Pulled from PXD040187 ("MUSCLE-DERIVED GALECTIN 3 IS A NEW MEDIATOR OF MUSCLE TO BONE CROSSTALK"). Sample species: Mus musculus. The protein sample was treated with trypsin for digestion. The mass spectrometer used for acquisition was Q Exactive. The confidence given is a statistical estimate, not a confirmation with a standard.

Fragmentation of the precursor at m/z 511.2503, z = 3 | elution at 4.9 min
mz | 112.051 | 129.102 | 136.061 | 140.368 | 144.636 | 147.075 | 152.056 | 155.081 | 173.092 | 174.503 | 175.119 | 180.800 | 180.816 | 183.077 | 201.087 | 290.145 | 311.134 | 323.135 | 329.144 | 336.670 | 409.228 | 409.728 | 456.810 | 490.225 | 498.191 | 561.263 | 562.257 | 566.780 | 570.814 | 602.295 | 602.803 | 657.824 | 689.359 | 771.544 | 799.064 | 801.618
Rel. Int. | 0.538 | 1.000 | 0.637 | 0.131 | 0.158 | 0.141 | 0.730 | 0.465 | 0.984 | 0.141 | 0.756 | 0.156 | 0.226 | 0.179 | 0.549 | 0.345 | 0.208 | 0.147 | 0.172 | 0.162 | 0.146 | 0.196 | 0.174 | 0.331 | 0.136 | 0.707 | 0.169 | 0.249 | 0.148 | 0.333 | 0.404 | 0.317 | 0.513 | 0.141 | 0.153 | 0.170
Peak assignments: a2 173.09, y1 175.12, b2-H2O 183.08, b2 201.09, y2 290.15, b3-H2O 311.13, b3 329.14, y6-NH3(2+) 336.67, y7(2+) 409.23, y4 490.23, y5 561.26, y10(2+) 566.78, y11(2+) 602.30, y12-NH3(2+) 657.82, y6 689.36
Plausible peptides:
  AEQAEADKKAAEDR: firm
Formula: C61H102N20O26; Monoisotopic mass: 1530.7274 Da; Intensity explained: 49%; Source protein: Tropomyosin alpha-1 chain (Tpm1, P58771); Residues: 22-35; Organism: Mus musculus